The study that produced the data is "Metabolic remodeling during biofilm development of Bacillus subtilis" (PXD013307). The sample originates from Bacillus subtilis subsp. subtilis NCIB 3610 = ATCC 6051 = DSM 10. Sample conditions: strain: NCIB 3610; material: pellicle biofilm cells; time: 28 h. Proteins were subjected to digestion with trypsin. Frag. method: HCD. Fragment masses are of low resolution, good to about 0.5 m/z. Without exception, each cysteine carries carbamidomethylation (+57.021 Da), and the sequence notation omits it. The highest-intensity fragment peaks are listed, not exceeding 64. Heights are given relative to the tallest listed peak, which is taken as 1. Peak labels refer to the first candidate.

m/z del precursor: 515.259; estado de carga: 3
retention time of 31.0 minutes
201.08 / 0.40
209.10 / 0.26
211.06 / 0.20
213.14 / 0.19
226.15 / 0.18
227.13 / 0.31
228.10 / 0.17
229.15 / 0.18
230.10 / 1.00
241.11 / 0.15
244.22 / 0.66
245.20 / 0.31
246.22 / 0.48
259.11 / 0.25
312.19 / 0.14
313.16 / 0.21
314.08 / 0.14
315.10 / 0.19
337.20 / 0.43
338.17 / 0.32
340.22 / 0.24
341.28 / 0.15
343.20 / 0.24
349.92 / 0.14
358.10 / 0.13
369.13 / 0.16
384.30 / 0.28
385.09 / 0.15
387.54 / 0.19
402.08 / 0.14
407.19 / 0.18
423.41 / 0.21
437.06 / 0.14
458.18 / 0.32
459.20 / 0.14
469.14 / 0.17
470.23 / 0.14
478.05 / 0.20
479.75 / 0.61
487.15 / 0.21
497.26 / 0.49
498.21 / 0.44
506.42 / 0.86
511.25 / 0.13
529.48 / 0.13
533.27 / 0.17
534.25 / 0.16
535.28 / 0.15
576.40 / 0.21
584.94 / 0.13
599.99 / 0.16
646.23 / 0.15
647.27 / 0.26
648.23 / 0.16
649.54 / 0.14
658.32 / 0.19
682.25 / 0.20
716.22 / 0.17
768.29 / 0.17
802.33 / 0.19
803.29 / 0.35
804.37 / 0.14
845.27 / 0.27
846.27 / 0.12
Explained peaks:
| m/z | ion |
|---|---|
| 246.22 | y2 |
| 458.18 | y4 |
| 682.25 | y6 |
| 845.27 | y7 |
| 423.41 | y7^2 |
| 479.75 | y8^2 |
| 529.48 | y9^2 |
| 658.32 | y11^2 |
| 358.10 | b3 |
| 487.15 | b4 |
| 211.06 | b2-H2O |
| 469.14 | b4-H2O |
| 201.08 | a2 |
| 229.15 | b2 or y2-NH3 |
| 459.20 | y4 13C |
| 846.27 | y7 13C |
First choice: EVEEVLYSHPDVK
Assignment confidence: 0.99
Modifications: none
Calculated mass: 1542.7566 Da
Taxon: Bacillus subtilis
Order not fixed by the main ion series: E1-V2, S8-H9, P10-D11, V12-K13